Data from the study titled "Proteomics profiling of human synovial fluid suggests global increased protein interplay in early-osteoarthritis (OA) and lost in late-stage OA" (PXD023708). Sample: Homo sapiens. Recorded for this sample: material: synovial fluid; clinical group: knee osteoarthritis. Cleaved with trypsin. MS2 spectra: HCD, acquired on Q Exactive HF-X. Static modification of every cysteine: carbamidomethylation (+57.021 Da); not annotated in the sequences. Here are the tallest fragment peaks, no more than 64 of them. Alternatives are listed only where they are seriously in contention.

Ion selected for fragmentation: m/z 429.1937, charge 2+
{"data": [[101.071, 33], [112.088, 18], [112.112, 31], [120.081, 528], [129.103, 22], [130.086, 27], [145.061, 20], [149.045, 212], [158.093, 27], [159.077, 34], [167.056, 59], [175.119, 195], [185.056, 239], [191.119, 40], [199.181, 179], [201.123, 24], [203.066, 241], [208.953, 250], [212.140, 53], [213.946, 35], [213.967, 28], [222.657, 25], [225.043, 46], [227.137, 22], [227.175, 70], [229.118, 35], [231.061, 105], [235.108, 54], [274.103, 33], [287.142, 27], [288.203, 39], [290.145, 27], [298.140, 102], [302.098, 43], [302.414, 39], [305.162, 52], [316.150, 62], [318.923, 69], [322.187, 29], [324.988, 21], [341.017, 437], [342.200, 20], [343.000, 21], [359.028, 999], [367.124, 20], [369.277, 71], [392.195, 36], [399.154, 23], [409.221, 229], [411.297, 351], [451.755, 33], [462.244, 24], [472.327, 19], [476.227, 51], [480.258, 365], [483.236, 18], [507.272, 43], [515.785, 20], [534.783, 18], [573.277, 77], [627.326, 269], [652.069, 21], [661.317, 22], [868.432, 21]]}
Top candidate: DDFASFR
Estimated probability: 99%
Modified residues: none | Formula: C38H52N10O13 | Calculated mass: 856.3715 Da | Mass error: +1.5 ppm | Share of listed intensity explained: 33% | Cleavages seen: 5 of 6 | Protein match: Histidine-rich glycoprotein (HRG, P04196) | Protein positions: 170-176
Fragment matches: 120.081 immonium F; 480.258 y4; 627.326 y5; 203.066 a2; 409.221 y3; 175.119 y1; 231.061 b2; 305.162 y2-17; 392.195 y3-17; 322.187 y2; 158.093 y1-17; 462.244 y4-18; 112.088 immonium R-17